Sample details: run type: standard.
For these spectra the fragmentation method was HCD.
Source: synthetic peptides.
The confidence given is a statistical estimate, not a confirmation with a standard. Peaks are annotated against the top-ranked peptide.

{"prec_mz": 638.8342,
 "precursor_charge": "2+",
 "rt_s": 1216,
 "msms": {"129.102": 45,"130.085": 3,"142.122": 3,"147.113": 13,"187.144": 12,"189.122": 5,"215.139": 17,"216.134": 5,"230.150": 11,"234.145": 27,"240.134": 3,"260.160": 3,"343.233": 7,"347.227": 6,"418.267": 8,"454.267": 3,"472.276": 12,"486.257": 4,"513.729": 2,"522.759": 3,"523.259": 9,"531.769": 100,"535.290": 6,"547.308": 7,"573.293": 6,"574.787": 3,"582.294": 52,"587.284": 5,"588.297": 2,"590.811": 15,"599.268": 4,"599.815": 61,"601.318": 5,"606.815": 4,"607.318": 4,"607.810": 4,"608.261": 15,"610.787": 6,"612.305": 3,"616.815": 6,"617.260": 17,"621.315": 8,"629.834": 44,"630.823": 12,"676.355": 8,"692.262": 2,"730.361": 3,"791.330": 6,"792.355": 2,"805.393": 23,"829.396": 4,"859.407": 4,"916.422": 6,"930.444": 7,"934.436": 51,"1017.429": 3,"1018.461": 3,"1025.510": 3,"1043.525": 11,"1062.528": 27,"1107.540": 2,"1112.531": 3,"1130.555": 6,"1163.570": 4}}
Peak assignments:
| m/z | ion |
|---|---|
| 147.113 | y1 +K |
| 234.145 | y2 +S |
| 347.227 | y3 +L |
| 418.267 | y4 +A |
| 547.308 | y5 +E |
| 676.355 | y6 +E |
| 805.393 | y7 +E |
| 934.436 | y8 +E |
| 1062.528 | y9 +K |
| 531.769 | y9^2+ |
| 1163.570 | y10 +T |
| 582.294 | y10^2+ |
| 215.139 | b2 +LT |
| 343.233 | b3 +K |
| 472.276 | b4 +E |
| 601.318 | b5 +E |
| 730.361 | b6 +E |
| 859.407 | b7 +E |
| 930.444 | b8 +A |
| 1043.525 | b9 +L |
| 1130.555 | b10 +S |
| 129.102 | y1-H2O |
| 130.085 | y1-NH3 |
| 216.134 | y2-H2O |
| 916.422 | y8-H2O |
| 522.759 | y9-H2O^2+ |
| 523.259 | y9-NH3^2+ |
| 573.293 | y10-H2O^2+ |
| 454.267 | b4-H2O |
| 1025.510 | b9-H2O |
| 187.144 | a2 |
| 629.834 | parent-H2O^2+ |
| 230.150 | int TK |
Ranking: {"LTKEEEEALSK": "confident"}
Mods: none
Theoretical neutral mass: 1275.6558 Da
Precursor mass error: -1.5 ppm
Explained intensity: 71%